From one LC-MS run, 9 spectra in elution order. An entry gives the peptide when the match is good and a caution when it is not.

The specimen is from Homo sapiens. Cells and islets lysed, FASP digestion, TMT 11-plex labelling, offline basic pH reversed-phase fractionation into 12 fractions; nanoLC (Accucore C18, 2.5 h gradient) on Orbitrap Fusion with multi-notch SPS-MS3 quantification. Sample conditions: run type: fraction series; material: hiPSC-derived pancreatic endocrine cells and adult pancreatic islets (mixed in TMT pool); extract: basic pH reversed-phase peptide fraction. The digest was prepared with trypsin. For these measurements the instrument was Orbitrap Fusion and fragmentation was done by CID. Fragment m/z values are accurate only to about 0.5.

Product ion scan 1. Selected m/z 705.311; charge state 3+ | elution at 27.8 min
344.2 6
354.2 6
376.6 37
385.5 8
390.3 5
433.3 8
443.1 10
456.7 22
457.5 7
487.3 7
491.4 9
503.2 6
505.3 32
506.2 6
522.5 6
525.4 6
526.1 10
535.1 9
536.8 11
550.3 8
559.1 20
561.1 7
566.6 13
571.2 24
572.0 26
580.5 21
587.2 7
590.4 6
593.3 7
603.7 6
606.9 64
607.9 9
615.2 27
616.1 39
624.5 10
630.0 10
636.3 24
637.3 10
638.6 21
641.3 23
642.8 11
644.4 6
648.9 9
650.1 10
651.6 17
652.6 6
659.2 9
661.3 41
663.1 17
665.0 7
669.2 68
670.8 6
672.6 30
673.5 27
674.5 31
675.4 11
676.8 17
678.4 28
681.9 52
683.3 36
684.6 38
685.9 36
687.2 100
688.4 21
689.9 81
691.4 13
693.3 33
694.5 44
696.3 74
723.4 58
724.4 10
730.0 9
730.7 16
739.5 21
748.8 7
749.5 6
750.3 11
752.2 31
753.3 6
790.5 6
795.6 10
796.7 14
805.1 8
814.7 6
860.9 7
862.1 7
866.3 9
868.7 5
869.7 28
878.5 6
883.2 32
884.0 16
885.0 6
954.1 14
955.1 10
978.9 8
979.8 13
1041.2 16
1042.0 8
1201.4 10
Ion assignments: 505.3 y2, 636.3 y3, 723.4 y4, 883.2 y5, 1201.4 y8, 390.3 b1, 615.2 b3, 752.2 b4, 376.6 b4^2+, 456.7 b5^2+, 536.8 b6^2+, 580.5 b7^2+, 616.1 b8^2+, 696.3 b9^2+, 739.5 b10^2+, 869.7 b12^2+, 866.3 y5-17, 587.2 a3, 506.2 y2 13C, 637.3 y3 13C, 724.4 y4 13C, 753.3 b4 13C, 884.0 y5 13C
Putative peptide: (tmt)-C(cam)PQHC(cam)C(cam)SAC(cam)SMEK(tmt) picked at isotope +1 (secure)

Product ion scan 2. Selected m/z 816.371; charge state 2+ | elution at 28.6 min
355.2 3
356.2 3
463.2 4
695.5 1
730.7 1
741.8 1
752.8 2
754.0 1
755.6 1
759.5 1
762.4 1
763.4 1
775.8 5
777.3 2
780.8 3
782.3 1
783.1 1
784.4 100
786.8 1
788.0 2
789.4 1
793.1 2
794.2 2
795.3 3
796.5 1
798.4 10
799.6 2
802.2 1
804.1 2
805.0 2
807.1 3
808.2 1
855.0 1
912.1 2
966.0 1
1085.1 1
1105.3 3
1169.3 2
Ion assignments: 463.2 y3, 1169.3 b8
Putative peptide: (tmt)-M(ox)GITEYNN(deam)QC(cam)R (outside chance); or (tmt)-M(ox)GITEYN(deam)NQC(cam)R (outside chance)
The site of the modification is ambiguous.

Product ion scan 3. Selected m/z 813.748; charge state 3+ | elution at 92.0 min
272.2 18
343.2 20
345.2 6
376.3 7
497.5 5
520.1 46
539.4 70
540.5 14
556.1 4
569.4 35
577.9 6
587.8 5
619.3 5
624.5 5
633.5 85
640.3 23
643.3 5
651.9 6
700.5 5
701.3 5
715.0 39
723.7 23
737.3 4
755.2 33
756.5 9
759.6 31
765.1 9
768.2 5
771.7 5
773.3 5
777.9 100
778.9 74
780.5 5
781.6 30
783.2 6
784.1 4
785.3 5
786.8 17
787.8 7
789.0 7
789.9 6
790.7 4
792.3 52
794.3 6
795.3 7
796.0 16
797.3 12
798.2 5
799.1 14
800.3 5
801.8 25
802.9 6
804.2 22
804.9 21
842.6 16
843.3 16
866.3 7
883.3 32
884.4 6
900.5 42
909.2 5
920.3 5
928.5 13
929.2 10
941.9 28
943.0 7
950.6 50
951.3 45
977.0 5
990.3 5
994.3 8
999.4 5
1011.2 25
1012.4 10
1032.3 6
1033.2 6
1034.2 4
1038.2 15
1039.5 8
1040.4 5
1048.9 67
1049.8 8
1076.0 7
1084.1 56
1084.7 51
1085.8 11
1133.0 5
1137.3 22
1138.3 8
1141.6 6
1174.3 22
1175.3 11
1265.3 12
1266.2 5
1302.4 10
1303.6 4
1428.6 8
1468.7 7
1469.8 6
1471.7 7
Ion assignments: 272.2 y2, 539.4 y5, 640.3 y6, 755.2 y7, 883.3 y8, 1011.2 y9, 1174.3 y10, 587.8 y10^2+, 1302.4 y11, 651.9 y11^2+, 701.3 y12^2+, 1038.2 b6, 520.1 b6^2+, 1137.3 b7, 569.4 b7^2+, 1265.3 b8, 633.5 b8^2+, 1428.6 b9, 715.0 b9^2+, 843.3 b11^2+, 900.5 b12^2+, 950.6 b13^2+, 999.4 b14^2+, 1084.1 b16^2+, 1133.0 b17^2+, 737.3 y7-18, 866.3 y8-17, 994.3 y9-17, 941.9 b13-18^2+, 343.2 b1 or y3, 1048.9 y17^2+ or b15^2+, 540.5 y5 13C, 884.4 y8 13C, 1012.4 y9 13C, 1138.3 b7 13C, 1175.3 y10 13C, 1266.2 b8 13C, 1303.6 y11 13C
Putative peptide: (tmt)-LHQDWEVQYQQDTPVAPR (secure)

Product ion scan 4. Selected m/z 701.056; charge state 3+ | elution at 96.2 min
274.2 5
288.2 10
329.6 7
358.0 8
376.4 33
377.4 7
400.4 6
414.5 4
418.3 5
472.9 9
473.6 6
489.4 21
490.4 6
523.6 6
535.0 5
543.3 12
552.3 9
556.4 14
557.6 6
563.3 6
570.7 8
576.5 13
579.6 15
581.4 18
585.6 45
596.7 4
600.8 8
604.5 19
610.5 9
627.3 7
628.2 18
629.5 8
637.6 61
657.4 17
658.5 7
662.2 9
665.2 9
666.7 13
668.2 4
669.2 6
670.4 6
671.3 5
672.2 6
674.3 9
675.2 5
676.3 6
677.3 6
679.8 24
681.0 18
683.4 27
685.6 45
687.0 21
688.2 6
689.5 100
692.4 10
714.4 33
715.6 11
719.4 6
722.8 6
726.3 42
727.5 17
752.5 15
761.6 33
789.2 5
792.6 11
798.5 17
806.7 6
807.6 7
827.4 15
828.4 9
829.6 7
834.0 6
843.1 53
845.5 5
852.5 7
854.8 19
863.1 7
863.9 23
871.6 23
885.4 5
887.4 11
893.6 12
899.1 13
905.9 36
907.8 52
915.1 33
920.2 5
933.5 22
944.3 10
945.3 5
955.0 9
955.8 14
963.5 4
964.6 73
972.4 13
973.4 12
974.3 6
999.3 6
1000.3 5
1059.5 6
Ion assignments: 376.4 y1, 489.4 y2, 657.4 y4, 714.4 y5, 472.9 y7^2+, 552.3 y9^2+, 556.4 b3, 627.3 b4, 726.3 b5, 827.4 b6, 579.6 b10^2+, 685.6 b12-18^2+, 377.4 y1 13C, 490.4 y2 13C, 658.5 y4 13C, 715.6 y5 13C, 727.5 b5 13C, 828.4 b6 13C
Putative peptide: (tmt)-QVVAVTGDGTN(deam)DGPALK(tmt) (probable)

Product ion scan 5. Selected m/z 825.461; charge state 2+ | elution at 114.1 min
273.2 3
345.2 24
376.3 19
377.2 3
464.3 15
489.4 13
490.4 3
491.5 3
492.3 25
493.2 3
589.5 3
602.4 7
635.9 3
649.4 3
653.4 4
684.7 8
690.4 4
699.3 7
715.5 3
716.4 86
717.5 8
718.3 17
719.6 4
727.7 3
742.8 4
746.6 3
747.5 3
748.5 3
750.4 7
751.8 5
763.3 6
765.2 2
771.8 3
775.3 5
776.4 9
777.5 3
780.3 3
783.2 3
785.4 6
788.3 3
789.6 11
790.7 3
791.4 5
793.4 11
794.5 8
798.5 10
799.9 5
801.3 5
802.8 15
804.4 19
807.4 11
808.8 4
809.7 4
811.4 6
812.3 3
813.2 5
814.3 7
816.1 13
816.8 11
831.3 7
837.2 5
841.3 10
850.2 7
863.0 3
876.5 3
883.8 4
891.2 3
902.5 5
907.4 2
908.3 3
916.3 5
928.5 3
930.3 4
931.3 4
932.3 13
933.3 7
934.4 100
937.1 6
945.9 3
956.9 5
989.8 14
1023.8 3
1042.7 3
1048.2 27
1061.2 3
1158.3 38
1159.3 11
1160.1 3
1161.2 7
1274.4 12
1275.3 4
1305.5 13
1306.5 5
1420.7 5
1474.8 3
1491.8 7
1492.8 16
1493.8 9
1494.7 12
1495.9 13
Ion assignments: 376.3 y1, 489.4 y2, 602.4 y3, 716.4 y4, 831.3 y5, 932.3 y6, 1158.3 y8, 1305.5 y9, 345.2 b1, 492.3 b2, 718.3 b4, 934.4 b6, 1048.2 b7, 1274.4 b9, 699.3 y4-17, 801.3 b5-18, 916.3 b6-18, 464.3 a2, 690.4 a4, 816.1 prec-18^2+, 377.2 y1 13C, 490.4 y2 13C, 493.2 b2 13C, 717.5 y4 13C, 933.3 y6 13C, 1159.3 y8 13C, 1275.3 b9 13C, 1306.5 y9 13C
Putative peptide: (tmt)-DFPETN(deam)NILK(tmt) (probable); or (tmt)-DFPETNN(deam)ILK(tmt) (outside chance)
The site of the modification is ambiguous.

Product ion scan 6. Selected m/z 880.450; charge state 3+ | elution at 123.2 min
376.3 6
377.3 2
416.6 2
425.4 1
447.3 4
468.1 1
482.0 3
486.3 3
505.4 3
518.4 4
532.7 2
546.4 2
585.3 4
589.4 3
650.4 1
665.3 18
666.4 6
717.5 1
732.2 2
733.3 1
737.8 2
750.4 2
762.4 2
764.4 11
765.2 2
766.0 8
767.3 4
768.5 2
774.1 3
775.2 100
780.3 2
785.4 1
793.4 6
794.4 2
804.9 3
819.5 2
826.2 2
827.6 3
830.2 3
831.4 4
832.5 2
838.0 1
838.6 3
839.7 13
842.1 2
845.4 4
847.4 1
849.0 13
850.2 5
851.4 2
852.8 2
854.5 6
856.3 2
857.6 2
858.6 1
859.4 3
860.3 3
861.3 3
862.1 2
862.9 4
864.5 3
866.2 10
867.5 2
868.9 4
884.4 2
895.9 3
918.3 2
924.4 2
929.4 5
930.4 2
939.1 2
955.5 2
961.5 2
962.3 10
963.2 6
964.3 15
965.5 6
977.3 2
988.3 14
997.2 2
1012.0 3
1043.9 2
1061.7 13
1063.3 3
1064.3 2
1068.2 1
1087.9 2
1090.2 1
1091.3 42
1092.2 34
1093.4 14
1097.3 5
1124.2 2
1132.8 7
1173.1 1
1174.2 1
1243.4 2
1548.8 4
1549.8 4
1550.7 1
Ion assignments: 376.3 y1, 665.3 y3, 764.4 y4, 964.3 y6, 1548.8 y12, 775.2 y12^2+, 839.7 y13^2+, 895.9 y14^2+, 849.0 b6, 962.3 b7, 1091.3 b8, 988.3 b17^2+, 859.4 y5-18, 860.3 y5-17, 732.2 b5-18, 766.0 y12-18^2+ or y12-17^2+, 377.3 y1 13C, 666.4 y3 13C, 765.2 y4 13C, 963.2 b7 13C, 965.5 y6 13C, 1092.2 b8 13C, 1549.8 y12 13C
Putative peptide: (tmt)-M(ox)TANSVLEPGN(deam)SEVSLVC(cam)EK(tmt) (favoured)

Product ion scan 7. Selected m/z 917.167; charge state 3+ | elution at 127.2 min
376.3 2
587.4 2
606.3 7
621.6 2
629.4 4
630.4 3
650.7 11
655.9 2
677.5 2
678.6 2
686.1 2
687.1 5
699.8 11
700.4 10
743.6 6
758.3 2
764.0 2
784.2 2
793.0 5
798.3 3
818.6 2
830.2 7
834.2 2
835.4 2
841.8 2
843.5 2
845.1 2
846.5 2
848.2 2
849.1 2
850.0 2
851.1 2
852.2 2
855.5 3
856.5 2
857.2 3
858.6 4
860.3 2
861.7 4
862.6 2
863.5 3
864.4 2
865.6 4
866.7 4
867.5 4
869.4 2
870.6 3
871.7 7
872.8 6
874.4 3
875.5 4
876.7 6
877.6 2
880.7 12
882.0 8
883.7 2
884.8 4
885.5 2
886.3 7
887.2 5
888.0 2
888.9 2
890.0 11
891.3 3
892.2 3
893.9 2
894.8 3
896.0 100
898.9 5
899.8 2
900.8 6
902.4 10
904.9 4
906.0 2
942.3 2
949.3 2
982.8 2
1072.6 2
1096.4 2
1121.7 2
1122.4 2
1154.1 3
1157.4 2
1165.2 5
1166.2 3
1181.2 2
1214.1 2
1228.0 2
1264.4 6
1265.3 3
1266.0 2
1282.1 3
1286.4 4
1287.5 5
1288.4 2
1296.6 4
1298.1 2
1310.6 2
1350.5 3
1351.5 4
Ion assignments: 1350.5 y12, 629.4 b4, 650.7 b8^2+, 699.8 b9^2+, 896.0 y14-17^2+
Putative peptide: (tmt)-NVVSEALK(tmt)VPVSEGC(cam)SQALM(ox)R picked at isotope +1 (probable)

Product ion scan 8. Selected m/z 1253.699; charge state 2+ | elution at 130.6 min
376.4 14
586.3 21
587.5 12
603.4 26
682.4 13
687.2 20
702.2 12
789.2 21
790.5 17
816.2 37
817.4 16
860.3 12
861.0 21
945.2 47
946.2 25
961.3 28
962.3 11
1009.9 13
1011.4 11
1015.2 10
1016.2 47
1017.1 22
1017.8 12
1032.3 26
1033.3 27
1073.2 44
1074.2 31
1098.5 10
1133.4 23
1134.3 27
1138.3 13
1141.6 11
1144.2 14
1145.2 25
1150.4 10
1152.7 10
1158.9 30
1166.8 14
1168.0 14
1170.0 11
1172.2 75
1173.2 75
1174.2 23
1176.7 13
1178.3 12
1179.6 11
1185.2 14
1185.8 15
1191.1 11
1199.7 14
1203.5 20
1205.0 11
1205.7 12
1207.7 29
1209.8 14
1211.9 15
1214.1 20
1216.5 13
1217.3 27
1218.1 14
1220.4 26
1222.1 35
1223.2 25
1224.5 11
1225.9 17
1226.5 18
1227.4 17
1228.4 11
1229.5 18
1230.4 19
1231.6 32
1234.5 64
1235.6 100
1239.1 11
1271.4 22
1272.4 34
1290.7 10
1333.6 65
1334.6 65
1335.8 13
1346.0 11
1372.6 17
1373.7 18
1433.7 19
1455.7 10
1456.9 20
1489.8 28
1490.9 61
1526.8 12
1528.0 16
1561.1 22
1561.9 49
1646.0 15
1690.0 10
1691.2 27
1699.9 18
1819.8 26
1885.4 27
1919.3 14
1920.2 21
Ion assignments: 702.2 y4, 789.2 y5, 860.3 y6, 961.3 y7, 1032.3 y8, 1133.4 y9, 1234.5 y10, 1333.6 y11, 1489.8 y13, 687.2 b4, 816.2 b5, 945.2 b6, 1016.2 b7, 1073.2 b8, 1172.2 b9, 1271.4 b10, 1372.6 b11, 817.4 b5 13C, 946.2 b6 13C, 962.3 y7 13C, 1017.1 b7 13C, 1074.2 b8 13C, 1334.6 y11 13C, 1373.7 b11 13C
Putative peptide: (tmt)-QVETEEAGVVTTATASVNLK(tmt) picked at isotope +1 (secure)

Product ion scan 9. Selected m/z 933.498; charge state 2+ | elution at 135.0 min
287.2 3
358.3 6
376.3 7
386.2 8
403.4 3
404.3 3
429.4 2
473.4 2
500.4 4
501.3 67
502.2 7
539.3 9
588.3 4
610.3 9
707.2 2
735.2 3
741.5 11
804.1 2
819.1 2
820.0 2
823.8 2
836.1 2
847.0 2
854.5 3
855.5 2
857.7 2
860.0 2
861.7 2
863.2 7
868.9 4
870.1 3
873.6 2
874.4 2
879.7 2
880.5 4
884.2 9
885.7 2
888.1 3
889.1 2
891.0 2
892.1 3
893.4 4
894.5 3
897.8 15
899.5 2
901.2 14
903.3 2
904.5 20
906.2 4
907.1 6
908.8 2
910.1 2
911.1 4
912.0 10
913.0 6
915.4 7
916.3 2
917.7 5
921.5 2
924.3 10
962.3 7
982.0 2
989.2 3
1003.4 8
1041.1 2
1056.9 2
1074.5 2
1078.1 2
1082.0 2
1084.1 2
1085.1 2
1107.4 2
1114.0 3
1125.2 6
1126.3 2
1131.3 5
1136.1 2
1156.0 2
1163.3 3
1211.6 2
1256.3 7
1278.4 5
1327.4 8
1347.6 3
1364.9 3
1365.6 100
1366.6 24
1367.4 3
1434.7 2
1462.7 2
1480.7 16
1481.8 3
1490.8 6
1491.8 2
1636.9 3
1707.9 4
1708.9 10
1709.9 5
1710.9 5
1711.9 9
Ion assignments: 376.3 y1, 539.3 y2, 610.3 y3, 741.5 y4, 904.5 y5, 1003.4 y6, 1365.6 y9, 1480.7 y10, 287.2 b1, 386.2 b2, 501.3 b3, 588.3 b4, 735.2 b5, 863.2 b6, 962.3 b7, 1327.4 b10, 1490.8 b11, 1347.6 y9-18, 924.3 prec-18^2+, 1366.6 y9 13C, 1481.8 y10 13C, 1491.8 b11 13C
Putative peptide: (tmt)-GVN(deam)SFQVYMAYK(tmt) (secure)